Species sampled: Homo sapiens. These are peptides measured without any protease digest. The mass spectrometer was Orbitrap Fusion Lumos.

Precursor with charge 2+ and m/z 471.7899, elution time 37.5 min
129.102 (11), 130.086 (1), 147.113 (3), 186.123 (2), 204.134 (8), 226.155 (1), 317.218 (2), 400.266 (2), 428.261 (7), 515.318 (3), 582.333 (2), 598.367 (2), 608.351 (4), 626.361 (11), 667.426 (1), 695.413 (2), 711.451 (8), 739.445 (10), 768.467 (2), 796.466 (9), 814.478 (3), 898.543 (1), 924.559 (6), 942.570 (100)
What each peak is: 147.113 -> y1 +K, 204.134 -> y2 +G, 317.218 -> y3 +L, 515.318 -> y5 +PT, 428.261 -> b4, 626.361 -> b6 +PT, 739.445 -> b7 +L, 796.466 -> b8 +G, 129.102 -> y1-H2O, 130.086 -> y1-NH3, 186.123 -> y2-H2O, 768.467 -> y8-H2O, 608.351 -> b6-H2O, 400.266 -> a4, 598.367 -> a6, 711.451 -> a7, 942.570 -> precursor
Proposed peptide: RTGIPTLGK, probability 99%
Formula: C41H75N13O12
Monoisotopic mass: 941.5658 Da
Error: -0.6 ppm
Bonds covered: 4 of 8
Protein's organism: Homo sapiens
Neutral mass: 941.565 Da